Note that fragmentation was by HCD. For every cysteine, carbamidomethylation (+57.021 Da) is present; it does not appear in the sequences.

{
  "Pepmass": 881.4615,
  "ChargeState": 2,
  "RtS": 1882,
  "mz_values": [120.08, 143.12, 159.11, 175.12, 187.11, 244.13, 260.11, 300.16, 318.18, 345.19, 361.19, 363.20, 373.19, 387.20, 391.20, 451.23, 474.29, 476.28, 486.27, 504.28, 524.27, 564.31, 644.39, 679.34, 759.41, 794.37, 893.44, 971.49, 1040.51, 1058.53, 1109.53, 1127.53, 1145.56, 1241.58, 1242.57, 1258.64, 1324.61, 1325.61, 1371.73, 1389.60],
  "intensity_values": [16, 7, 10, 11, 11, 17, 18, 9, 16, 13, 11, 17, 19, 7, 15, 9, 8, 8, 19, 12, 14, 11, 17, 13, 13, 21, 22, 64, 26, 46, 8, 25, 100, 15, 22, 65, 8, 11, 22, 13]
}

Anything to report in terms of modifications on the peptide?
No, nothing to report.

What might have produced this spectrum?
1. SVGFLLSSPDDAVIWR, probability 99%

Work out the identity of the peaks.
120.08: F immonium; 159.11: a2; 175.12: y1; 187.11: b2; 244.13: b3; 318.18: GFL internal; 361.19: y2; 363.20: a4; 373.19: b4-18; 391.20: b4; 474.29: y3; 476.28: a5; 486.27: b5-18; 504.28: b5; 644.39: y5; 759.41: y6; 971.49: y8; 1040.51: y9-18; 1058.53: y9; 1145.56: y10; 1258.64: y11; 1371.73: y12

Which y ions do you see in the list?
y1, y2, y3, y5, y6, y8, y9, y10, y11 and y12.

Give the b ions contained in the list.
b2, b3, b4 and b5.

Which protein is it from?
Cytosolic Fe-S cluster assembly factor NUBP1 (NUBP1, P53384), residues 130 to 145.

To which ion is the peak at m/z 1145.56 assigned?
Peak m/z 1145.56 -> y10: the last 10 residues (SSPDDAVIWR), charge 1+.